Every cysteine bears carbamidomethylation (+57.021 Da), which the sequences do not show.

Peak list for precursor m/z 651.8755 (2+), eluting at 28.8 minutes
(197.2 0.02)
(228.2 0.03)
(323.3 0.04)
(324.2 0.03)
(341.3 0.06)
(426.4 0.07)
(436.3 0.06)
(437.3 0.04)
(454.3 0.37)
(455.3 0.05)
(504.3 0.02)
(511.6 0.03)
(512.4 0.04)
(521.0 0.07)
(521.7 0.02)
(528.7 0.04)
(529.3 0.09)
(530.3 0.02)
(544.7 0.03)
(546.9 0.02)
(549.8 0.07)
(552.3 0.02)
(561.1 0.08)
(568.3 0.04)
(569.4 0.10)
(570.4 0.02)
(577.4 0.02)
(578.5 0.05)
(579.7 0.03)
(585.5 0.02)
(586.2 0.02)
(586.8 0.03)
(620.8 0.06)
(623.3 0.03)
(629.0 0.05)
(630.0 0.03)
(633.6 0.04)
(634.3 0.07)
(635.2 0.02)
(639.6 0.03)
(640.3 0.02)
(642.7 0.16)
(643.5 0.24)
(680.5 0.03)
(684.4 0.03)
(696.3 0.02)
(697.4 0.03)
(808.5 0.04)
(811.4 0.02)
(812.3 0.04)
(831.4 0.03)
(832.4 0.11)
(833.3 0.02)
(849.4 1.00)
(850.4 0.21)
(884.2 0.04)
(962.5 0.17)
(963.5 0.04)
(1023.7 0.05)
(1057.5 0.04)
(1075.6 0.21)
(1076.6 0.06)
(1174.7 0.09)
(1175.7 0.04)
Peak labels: {"228.2": "b2", "323.3": "b3-H2O", "341.3": "b3", "426.4": "a4", "436.3": "b4-H2O", "454.3": "b4", "455.3": "b4 isotope", "529.3": "y9-H2O^2+", "569.4": "b10^2+", "623.3": "y5", "642.7": "precursor-H2O^2+", "680.5": "b6", "808.5": "b7", "831.4": "y7-H2O", "832.4": "y7-NH3", "833.3": "y7-NH3 isotope", "849.4": "y7", "850.4": "y7 isotope", "962.5": "y8", "963.5": "y8 isotope", "1023.7": "b9", "1057.5": "y9-H2O", "1075.6": "y9", "1076.6": "y9 isotope", "1174.7": "y10", "1175.7": "y10 isotope"}
Shortlist:
* KVIIPEKSQNF	secure
Calculated monoisotopic mass: 1301.7343 Da
Precursor mass error: +1.6 ppm
Intensity explained: 68%
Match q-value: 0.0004
From protein: Carboxypeptidase M (CPM, P14384)
Protein positions: 375-385
Organism: Homo sapiens
Neutral mass: 1301.736 Da
Order not shown by the fragments: P5-E6, S8-Q9

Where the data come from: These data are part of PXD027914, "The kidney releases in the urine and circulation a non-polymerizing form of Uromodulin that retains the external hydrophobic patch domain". Species of origin: Homo sapiens. Sample conditions: method: Orbitrap Fusion Lumos, chymotrypsin digest, CID. Digestion of the proteins employed chymotrypsin. Fragmentation mode: CID. The fragment scans are low resolution (about ±0.5 m/z).